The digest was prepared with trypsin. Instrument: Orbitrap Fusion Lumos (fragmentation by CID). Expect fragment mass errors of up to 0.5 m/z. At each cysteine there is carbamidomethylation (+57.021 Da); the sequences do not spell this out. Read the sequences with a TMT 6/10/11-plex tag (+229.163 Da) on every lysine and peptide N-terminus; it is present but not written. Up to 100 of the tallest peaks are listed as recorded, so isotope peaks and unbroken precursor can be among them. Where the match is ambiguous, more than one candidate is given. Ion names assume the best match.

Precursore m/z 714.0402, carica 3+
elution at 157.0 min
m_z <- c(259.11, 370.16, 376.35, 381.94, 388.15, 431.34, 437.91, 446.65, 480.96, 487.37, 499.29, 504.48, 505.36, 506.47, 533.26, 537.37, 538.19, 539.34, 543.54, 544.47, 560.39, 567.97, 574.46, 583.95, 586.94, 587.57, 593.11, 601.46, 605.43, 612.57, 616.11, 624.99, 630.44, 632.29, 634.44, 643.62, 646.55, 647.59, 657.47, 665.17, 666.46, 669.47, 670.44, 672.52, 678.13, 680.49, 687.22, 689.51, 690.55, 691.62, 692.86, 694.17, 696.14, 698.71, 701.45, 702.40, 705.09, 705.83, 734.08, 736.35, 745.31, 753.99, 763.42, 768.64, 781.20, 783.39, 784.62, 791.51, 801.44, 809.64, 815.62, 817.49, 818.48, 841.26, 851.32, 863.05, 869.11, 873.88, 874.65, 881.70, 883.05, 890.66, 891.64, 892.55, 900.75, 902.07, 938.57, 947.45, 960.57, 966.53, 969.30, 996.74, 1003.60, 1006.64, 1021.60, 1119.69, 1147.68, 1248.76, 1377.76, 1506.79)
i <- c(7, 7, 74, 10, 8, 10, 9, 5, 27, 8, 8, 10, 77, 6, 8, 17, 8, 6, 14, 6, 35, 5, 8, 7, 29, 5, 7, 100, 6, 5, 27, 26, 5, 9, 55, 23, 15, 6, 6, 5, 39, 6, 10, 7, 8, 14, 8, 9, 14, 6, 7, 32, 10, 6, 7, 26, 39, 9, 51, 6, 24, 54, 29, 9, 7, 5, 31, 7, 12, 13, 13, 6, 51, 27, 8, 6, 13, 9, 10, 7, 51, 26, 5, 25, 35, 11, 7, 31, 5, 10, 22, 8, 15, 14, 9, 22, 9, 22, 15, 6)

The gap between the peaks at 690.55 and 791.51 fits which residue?
The distance between the peaks is 100.96, which fits the residue mass of threonine (T), 101.05.

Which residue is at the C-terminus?
That is lysine (K).

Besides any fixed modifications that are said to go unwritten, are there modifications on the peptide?
Yes, record formylation on T9.

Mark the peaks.
m/z 376.35: y1
m/z 505.36: y2
m/z 634.44: y3
m/z 763.42: y4
m/z 1021.60: y6
m/z 567.97: y7^2+
m/z 543.54: b3
m/z 690.55: b4
m/z 791.51: b5
m/z 1006.64: b7
m/z 1119.69: b8
m/z 560.39: b8^2+
m/z 1377.76: b10
m/z 689.51: b10^2+
m/z 1506.79: b11
m/z 753.99: b11^2+
m/z 818.48: b12^2+
m/z 883.05: b13^2+
m/z 487.37: y2-H2O
m/z 1003.60: y6-H2O
m/z 666.46: y9-H2O^2+
m/z 890.66: y13-H2O^2+
m/z 672.52: b4-H2O
m/z 680.49: b10-H2O^2+
m/z 809.64: b12-H2O^2+
m/z 616.11: b9-H2O^2+ or y8-H2O^2+
m/z 624.99: y8^2+ or b9^2+
m/z 892.55: y5 or b6
m/z 1248.76: b9 or y8
m/z 506.47: y2 13C
m/z 544.47: b3 13C
m/z 691.62: b4 13C

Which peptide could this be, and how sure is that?
IAEFTTNLT(fo)EEEEK
Chance of being right: 85%
Next best: another sequence or form [15%]

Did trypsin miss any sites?
There are none.

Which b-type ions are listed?
b3, b4, b5, b7, b8, b10, b11, b12 and b13.

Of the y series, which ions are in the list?
y1, y2, y3, y4, y6 and y7.